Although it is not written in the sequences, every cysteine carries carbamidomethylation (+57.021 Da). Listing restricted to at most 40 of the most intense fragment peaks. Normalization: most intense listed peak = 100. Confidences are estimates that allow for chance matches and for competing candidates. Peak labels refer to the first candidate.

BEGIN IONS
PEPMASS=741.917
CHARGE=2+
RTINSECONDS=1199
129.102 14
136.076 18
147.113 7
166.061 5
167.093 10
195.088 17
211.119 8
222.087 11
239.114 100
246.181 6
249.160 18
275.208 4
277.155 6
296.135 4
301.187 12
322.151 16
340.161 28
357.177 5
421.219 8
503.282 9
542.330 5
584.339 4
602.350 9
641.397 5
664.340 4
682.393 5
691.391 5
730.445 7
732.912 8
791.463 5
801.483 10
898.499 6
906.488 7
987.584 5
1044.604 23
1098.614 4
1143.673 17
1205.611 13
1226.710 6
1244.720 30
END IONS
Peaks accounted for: y(1) +K (147.113), y(2) +V (246.181), y(4) +EQ (503.282), y(5) +V (602.350), y(6) +K (730.445), y(7) +A (801.483), y(9) +SV (987.584), y(10) +G (1044.604), y(11) +V (1143.673), y(12) +T (1244.720), y(13)²⁺ +H (691.391), b(2) +TH (239.114), b(3) +T (340.161), y(1)-H2O (129.102), y(5)-H2O (584.339), y(12)-H2O (1226.710), y(13)-H2O²⁺ (682.393), b(3)-H2O (322.151), b(4)-H2O (421.219), b(7)-H2O (664.340), a(2) (211.119), precursor-H2O²⁺ (732.912), int VEQ (357.177)
Leading candidate: THTVGSVAKVEQVK
Assignment confidence: 0.99
Alternative assignments: nothing close
Calculated monoisotopic mass: 1481.8202 Da | Matched intensity: 69% | Protein: Villin-1 (VIL1, P09327) | Location: 361-374 | Species: Homo sapiens | Neutral mass: 1481.819 Da | Order not fixed by the main ion series: S6-V7, E11-Q12

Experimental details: The sample comes from Homo sapiens. Experimental condition: clinical group: histologically normal; time: fetal; material: gut; extract: basic reversed-phase peptide fractionation; method: basic reversed-phase fractionation, LTQ Orbitrap Elite; fraction: 18. Enzymatic digestion was performed using trypsin. Fragmented using HCD.